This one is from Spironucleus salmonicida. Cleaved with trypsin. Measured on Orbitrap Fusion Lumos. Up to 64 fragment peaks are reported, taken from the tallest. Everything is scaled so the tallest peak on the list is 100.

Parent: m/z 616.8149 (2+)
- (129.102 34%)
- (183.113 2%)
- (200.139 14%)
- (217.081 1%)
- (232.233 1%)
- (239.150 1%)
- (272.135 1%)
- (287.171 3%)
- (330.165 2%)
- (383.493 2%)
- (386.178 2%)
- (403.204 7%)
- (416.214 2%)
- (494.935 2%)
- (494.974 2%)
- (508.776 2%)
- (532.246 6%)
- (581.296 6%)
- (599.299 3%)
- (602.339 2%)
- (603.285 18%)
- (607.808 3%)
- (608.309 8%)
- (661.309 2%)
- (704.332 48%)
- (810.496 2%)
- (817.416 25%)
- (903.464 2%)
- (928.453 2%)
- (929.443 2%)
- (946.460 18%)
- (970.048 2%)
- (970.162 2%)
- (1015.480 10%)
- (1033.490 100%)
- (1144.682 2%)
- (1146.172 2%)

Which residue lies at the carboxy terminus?
R, that is, arginine.

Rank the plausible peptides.
1. AKSELTAENNR (almost certain, 99%)

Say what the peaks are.
1033.490 y9 | 704.332 y6 | 817.416 y7 | 946.460 y8 | 603.285 y5 | 200.139 b2 | 1015.480 y9-H2O | 403.204 y3 | 581.296 y10^2 | 532.246 y4 | 607.808 parent-H2O^2 | 287.171 b3 | 330.165 internal SEL | 183.113 b2-NH3 | 386.178 y3-NH3 | 416.214 b4 | 928.453 y8-H2O | 272.135 y2-NH3 | 217.081 internal SE

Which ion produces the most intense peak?
The peak at m/z 1033.490 is y9: the last 9 residues (SELTAENNR), charge 1+.

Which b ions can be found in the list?
b2, b3 and b4.

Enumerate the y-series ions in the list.
y3, y4, y5, y6, y7, y8, y9 and y10.